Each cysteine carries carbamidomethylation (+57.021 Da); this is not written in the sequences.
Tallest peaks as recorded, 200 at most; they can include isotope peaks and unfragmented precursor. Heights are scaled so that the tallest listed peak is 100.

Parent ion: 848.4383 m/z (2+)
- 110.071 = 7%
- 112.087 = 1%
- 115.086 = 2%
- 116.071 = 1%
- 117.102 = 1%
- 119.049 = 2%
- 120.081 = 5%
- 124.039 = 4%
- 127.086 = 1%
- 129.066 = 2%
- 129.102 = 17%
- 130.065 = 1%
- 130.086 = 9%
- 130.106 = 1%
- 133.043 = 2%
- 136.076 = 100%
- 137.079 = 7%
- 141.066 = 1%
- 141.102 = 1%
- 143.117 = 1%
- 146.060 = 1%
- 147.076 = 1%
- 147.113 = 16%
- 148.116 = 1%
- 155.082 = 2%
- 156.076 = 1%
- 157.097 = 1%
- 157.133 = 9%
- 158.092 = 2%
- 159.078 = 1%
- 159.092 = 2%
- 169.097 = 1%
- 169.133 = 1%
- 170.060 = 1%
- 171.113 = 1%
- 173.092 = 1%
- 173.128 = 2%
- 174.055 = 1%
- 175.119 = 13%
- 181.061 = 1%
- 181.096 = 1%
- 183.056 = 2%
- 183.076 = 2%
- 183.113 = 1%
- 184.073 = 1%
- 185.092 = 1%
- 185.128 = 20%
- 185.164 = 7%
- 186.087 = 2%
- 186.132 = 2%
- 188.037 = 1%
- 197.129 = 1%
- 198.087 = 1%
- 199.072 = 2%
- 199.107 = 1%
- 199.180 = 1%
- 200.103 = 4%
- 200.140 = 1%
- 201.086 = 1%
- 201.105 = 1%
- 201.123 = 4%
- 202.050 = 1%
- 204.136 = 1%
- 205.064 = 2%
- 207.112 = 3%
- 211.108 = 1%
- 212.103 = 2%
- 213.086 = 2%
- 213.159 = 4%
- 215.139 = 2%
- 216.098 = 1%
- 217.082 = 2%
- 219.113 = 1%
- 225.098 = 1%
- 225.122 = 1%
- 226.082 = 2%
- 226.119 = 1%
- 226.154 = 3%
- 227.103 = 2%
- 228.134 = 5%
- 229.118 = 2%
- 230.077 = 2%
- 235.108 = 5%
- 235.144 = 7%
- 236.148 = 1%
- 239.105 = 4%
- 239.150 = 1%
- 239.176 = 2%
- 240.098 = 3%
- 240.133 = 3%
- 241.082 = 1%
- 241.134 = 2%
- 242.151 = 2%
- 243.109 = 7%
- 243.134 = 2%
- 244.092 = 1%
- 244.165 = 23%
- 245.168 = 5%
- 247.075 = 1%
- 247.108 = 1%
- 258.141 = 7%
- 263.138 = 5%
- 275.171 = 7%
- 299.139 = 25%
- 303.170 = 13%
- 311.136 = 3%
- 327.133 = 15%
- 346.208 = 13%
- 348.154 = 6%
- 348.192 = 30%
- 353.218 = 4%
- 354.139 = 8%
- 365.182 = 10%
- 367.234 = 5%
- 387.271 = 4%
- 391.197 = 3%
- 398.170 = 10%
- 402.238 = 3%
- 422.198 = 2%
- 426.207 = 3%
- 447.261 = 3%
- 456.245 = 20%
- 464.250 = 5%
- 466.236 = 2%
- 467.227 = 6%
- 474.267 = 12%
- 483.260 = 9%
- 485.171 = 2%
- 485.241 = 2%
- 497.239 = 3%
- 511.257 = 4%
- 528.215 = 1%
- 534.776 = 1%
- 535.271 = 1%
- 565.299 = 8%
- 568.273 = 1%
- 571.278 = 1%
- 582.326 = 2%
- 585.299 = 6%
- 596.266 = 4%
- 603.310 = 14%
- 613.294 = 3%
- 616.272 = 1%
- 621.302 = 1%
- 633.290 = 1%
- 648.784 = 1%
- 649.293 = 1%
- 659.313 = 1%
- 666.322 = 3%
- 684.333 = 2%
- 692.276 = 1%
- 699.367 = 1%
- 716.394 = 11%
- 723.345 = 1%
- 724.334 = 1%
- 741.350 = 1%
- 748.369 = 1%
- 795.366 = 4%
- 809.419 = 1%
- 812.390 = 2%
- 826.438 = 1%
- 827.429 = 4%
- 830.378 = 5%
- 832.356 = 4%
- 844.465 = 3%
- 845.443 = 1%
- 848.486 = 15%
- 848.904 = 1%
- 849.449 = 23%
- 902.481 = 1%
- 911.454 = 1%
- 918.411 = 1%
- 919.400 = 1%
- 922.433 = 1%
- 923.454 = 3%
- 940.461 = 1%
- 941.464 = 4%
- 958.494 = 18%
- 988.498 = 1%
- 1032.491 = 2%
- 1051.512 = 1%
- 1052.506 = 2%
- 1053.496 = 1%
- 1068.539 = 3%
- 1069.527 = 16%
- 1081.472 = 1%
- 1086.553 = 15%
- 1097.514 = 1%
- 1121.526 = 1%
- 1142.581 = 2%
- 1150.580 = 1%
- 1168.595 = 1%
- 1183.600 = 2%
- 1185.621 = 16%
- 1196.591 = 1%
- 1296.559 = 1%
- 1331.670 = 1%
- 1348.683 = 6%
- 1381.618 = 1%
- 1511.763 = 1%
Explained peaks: {"129.102": "y1-H2O", "130.086": "y1-NH3", "130.106": "y1-H2O isotope", "136.076": "imm(Y)", "137.079": "imm(Y) isotope", "147.113": "y1", "148.116": "y1 isotope", "157.133": "a2", "185.128": "b2", "186.132": "b2 isotope", "200.103": "internal QA", "200.140": "internal VQ-CO", "201.105": "internal QA isotope", "207.112": "internal AY-CO", "215.139": "internal LE-CO", "225.122": "internal LE-H2O", "228.134": "internal VQ", "235.108": "internal AY", "235.144": "internal YV-CO", "236.148": "internal YV-CO isotope", "242.151": "internal QL", "243.109": "internal QN", "243.134": "internal LE", "258.141": "y2-NH3", "263.138": "internal YV", "275.171": "y2", "299.139": "internal YY-CO", "327.133": "internal YY", "346.208": "y3", "348.192": "b3", "391.197": "internal YVQ", "398.170": "internal AYY", "474.267": "y4", "483.260": "a4", "497.239": "internal AYYV", "511.257": "b4", "534.776": "y9-H2O 2+", "535.271": "y9-NH3 2+", "585.299": "y5-H2O", "603.310": "y5", "699.367": "y6-NH3", "716.394": "y6", "826.438": "y7-H2O", "827.429": "y7-NH3", "941.464": "y8-NH3", "958.494": "y8", "1068.539": "y9-H2O", "1069.527": "y9-NH3", "1086.553": "y9", "1168.595": "y10-NH3", "1185.621": "y10", "1331.670": "y11-NH3", "1348.683": "y11"}
Candidate: LAYYVQNQLEQAQK [almost certain]
Mods: none; Chemical formula: C76H118N20O24; Precursor mass error: -0.4 ppm; Intensity explained: 56%; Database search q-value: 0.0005; Measured neutral mass: 1694.862 Da; Order not shown by the fragments: L1-A2, N7-Q8

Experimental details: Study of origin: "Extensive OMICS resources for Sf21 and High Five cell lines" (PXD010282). Species listed for the study: Spodoptera frugiperda and Trichoplusia ni. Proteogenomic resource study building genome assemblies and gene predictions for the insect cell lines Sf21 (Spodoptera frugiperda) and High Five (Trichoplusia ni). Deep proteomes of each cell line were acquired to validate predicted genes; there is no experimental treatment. Sample details: strain: Sf21; material: cells; extract: tryptic peptides, high pH reversed-phase prefractionated; method: MaxQuant Andromeda peak list, HCD FTMS. Protein cleavage by trypsin. Multiply charged fragments may be listed at their singly charged m/z, since the data were charge-deconvoluted.